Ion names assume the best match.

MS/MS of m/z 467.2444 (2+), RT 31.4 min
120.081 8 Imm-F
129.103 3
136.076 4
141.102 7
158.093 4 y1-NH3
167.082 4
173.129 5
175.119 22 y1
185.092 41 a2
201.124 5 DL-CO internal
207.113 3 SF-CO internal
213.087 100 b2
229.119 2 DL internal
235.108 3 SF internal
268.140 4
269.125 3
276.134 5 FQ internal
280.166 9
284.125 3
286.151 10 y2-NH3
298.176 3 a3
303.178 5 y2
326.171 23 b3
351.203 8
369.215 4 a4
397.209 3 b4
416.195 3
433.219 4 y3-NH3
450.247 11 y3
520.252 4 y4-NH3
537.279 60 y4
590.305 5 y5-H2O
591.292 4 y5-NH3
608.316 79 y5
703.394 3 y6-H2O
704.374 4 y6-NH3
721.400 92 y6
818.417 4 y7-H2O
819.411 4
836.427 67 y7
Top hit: PDLASFQR (99%)
Theoretical neutral mass: 932.4716 Da
Error: +2.9 ppm
Matched intensity: 91%
Bond coverage: 7 of 7
Organism: Homo sapiens
Measured neutral mass: 932.474 Da

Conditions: Origin (species): Homo sapiens. Fragmentation technique: HCD.